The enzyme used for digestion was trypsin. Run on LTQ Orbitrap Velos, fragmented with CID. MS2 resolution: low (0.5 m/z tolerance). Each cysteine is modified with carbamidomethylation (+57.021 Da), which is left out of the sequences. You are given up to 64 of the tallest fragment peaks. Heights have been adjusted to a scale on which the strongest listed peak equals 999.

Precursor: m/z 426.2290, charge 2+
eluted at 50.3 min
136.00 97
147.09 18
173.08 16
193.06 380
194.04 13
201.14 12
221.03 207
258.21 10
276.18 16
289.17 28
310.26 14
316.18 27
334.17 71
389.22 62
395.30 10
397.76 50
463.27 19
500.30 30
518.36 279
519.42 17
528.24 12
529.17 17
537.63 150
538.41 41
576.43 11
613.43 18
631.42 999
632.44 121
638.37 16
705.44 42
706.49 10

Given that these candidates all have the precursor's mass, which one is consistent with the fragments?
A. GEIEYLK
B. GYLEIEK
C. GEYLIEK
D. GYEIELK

Best fit: B
Matched b and y fragment ions: 4 for A, 12 for B, 7 for C and 8 for D.

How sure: confident, 99%
Peak annotations:
Y immonium	136.00
a2	193.06
b2	221.03
y2	276.18
b3	334.17
y3	389.22
y6²⁺	397.76
b4	463.27
y4-H2O	500.30
y4	518.36
y4 13C	519.42
y5	631.42
y5 13C	632.44
b6	705.44
b6 13C	706.49